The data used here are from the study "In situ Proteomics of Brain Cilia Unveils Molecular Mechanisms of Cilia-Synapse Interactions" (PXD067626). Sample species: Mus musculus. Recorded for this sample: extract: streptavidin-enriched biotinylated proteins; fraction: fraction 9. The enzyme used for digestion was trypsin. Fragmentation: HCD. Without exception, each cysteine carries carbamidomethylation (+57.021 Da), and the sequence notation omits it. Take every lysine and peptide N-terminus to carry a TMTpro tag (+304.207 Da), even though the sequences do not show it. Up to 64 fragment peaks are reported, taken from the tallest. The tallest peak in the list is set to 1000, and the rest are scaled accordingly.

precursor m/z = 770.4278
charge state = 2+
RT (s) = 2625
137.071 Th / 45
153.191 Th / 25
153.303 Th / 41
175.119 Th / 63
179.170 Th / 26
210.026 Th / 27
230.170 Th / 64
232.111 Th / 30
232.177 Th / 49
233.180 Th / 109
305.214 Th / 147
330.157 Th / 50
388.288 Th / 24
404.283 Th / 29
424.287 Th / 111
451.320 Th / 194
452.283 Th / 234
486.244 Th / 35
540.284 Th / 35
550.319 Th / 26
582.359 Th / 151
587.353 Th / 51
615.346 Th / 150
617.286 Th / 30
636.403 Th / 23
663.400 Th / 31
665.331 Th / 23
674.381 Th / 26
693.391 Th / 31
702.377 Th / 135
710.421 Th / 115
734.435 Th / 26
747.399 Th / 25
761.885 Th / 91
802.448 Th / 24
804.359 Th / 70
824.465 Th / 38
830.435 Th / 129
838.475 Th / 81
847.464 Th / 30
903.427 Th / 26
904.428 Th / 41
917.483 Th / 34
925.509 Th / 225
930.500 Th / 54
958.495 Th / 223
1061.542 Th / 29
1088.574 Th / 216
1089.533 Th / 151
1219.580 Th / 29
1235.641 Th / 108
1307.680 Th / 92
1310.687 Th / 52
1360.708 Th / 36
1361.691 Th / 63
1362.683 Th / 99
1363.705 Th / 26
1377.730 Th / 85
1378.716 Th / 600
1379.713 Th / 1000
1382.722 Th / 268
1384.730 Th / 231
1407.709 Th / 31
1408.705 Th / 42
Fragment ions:
y1 +K	451.320
y2 +M	582.359
y3 +Q	710.421
y4 +Q	838.475
y5 +S	925.509
y6 +Y	1088.574
b1 +F	452.283
b2 +Y	615.346
b3 +S	702.377
b4 +Q	830.435
b5 +Q	958.495
b6 +M	1089.533
y3-NH3	693.391
a1	424.287
a2	587.353
a3	674.381
a5	930.500
a6	1061.542
cleaved tag	305.214
Call: FYSQQMK (prob. 0.99)
Molecular formula: C58[13C]14H112N12[15N]4O18S
Intensity explained: 38%
Bonds covered: 6 of 6
Species: Mus musculus
Measured neutral mass: 1538.841 Da